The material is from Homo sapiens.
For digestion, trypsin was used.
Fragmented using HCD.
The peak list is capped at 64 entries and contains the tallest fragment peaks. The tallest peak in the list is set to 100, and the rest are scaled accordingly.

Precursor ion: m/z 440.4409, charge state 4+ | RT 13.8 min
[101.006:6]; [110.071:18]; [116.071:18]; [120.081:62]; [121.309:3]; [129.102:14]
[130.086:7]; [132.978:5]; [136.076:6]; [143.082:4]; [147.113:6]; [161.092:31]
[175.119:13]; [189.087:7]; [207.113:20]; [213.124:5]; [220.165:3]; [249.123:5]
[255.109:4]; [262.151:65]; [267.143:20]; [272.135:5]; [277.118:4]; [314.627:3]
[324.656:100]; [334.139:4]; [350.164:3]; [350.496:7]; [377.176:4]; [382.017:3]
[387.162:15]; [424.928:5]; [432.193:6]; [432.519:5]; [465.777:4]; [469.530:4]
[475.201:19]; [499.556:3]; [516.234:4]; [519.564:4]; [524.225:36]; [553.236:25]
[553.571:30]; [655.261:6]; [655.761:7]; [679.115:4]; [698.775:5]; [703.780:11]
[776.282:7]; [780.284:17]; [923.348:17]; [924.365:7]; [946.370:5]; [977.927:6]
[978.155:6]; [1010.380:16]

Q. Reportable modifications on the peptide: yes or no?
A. No.

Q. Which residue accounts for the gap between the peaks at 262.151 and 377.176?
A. The observed gap, 115.025, agrees with the residue mass of aspartate (D), 115.027.

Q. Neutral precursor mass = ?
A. (m/z − 1.00728) × 4 = 1757.734 Da.

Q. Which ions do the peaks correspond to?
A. [(175.119, "y1 +R"), (262.151, "y2 +S"), (377.176, "y3 +D"), (267.143, "y4^2 +R"), (324.656, "y5^2 +D"), (350.164, "y8^3 +RED"), (432.193, "y10^3 +MD"), (475.201, "y11^3 +E"), (524.225, "y12^3 +F"), (553.236, "y13^3 +S"), (189.087, "b2 +TS"), (516.234, "y8-NH3^2"), (703.780, "y11-NH3^2"), (161.092, "a2"), (249.123, "internal-FE-CO"), (272.135, "internal-DR"), (277.118, "internal-FE"), (387.162, "internal-DDR"), (120.081, "imm F"), (553.571, "y13^3 isotope")]

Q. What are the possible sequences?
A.
1. TSFEMDREDDRDSR (prob. 0.99)

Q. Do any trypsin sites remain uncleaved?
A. missed=2; after R7 and R11.

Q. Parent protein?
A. Zinc finger imprinted 2 (ZIM2, Q9NZV7), residues 78 to 91 (not unique: other genes encoding it, 1).

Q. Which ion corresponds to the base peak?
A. The signal at m/z 324.656 corresponds to y5^2, namely the last 5 residues (DRDSR), charge 2+.